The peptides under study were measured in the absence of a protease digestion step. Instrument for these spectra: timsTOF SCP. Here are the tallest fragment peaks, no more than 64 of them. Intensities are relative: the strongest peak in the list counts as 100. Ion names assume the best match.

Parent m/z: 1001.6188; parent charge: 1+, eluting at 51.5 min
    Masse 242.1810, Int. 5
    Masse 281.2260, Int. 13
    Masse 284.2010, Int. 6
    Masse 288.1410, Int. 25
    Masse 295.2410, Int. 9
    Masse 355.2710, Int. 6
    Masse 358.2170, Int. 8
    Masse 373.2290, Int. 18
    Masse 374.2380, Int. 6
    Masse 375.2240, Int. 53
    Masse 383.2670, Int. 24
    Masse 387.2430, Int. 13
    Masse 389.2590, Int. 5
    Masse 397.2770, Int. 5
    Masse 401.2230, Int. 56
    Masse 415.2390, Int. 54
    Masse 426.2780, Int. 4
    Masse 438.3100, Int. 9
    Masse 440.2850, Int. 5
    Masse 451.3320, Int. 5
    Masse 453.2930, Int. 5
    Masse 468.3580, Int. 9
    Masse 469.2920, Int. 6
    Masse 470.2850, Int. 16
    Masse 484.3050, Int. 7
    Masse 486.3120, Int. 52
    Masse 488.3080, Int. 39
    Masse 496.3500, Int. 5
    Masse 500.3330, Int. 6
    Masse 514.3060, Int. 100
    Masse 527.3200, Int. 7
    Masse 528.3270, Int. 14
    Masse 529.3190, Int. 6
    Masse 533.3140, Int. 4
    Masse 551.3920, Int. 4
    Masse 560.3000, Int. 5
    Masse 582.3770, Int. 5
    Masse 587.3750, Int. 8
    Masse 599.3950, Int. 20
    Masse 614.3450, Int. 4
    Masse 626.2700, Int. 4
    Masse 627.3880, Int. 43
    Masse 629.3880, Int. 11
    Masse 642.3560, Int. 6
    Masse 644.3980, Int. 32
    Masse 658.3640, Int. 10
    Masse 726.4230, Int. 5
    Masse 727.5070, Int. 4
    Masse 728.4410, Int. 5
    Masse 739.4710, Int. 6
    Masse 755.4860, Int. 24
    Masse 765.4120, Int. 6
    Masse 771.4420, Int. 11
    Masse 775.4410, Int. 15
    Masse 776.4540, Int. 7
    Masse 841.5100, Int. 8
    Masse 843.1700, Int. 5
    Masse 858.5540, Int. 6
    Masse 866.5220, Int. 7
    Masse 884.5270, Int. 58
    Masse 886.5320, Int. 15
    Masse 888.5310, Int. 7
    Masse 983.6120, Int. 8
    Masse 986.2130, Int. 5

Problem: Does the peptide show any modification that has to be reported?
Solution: None to report.

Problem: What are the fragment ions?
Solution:
internal MGV 288.1410
b3 358.2170
y3 375.2240
a4 387.2430
internal LMGV 401.2230
b4 415.2390
a5 486.3120
y4 488.3080
b5 514.3060
y5 587.3750
a6 599.3950
b6 627.3880
y6 644.3980
b7 755.4860
y7 775.4410
y7+i 776.4540
b8-H2O 866.5220
b8 884.5270
y8 888.5310

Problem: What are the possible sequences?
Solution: ILMGVLKEV (confident, 99%)

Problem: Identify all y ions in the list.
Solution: y3, y4, y5, y6, y7 and y8.

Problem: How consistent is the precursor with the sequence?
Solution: Theoretical m/z = 1001.6064, thus error = +12.4 ppm.